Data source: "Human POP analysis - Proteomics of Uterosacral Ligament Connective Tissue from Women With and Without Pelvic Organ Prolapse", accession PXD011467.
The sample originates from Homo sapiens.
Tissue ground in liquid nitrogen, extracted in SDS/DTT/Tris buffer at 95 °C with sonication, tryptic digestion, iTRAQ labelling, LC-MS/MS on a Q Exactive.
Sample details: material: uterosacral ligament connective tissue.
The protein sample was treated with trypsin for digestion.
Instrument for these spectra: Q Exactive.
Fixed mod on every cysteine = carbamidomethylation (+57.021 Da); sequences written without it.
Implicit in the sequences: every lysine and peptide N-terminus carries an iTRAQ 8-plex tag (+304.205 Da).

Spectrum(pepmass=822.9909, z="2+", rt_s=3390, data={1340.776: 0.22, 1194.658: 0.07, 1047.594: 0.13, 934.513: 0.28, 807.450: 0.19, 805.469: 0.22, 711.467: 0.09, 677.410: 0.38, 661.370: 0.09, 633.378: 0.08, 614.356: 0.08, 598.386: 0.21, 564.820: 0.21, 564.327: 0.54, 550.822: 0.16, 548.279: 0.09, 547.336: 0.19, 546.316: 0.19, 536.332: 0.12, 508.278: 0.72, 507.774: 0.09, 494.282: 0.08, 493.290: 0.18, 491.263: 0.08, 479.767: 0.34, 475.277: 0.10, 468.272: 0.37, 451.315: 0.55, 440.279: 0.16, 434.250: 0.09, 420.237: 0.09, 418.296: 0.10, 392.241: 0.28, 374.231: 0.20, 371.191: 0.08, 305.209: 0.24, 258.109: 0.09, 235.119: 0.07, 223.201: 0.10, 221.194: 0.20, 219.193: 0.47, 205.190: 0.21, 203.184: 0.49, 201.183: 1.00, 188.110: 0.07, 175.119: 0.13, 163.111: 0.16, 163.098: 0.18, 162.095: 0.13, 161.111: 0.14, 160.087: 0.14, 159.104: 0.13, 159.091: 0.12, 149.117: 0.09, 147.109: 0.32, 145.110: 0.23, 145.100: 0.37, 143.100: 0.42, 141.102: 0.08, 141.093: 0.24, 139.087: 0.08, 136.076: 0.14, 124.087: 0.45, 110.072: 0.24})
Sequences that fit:
- STAIQELFK (confidence 99%)
Modifications: only the fixed ones; Formula: C61[13C]14H125N17[15N]2O21; Explained intensity: 27%; Backbone bonds with an ion: 8 of 8; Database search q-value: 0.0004; Measured neutral mass: 1643.967 Da
Annotated peaks: 451.315 = y1, 598.386 = y2, 711.467 = y3, 392.241 = b1, 493.290 = b2, 564.327 = b3, 677.410 = b4, 805.469 = b5, 934.513 = b6, 1047.594 = b7, 1194.658 = b8, 475.277 = b2-H2O, 546.316 = b3-H2O, 536.332 = a3, 371.191 = int(IQE), 305.209 = whole tag